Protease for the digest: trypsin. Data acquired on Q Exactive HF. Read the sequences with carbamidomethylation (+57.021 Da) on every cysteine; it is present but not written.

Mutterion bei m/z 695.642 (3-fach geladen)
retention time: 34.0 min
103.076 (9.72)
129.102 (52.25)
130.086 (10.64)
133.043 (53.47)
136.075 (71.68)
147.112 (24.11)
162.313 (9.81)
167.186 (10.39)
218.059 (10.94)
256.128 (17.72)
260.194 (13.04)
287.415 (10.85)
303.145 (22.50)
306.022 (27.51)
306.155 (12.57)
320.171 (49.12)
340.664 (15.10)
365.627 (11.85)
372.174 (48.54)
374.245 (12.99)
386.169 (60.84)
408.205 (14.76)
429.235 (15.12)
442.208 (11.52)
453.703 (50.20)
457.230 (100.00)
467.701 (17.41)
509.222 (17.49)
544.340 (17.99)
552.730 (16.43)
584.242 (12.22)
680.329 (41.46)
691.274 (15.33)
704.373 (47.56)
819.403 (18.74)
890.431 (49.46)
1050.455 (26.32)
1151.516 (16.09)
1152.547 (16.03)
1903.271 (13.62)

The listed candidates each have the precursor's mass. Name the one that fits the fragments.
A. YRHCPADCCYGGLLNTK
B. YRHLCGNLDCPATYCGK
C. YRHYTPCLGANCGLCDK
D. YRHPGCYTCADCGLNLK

Answer D: YRHPGCYTCADCGLNLK.

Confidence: firm, 99%
Peaks accounted for: 129.10 = y1-H2O, 130.09 = y1-NH3, 133.04 = Imm-C(cam), 136.08 = Imm-Y, 147.11 = y1, 218.06 = int(GC), 260.19 = y2, 303.15 = b2-NH3, 306.16 = b5++, 320.17 = b2, 374.25 = y3, 386.17 = b6++, 429.24 = a3, 457.23 = b3, 467.70 = b7++, 509.22 = b8-H2O++, 544.34 = y5, 691.27 = b11++, 704.37 = y6, 819.40 = y7, 890.43 = y8, 1050.46 = y9, 1151.52 = y10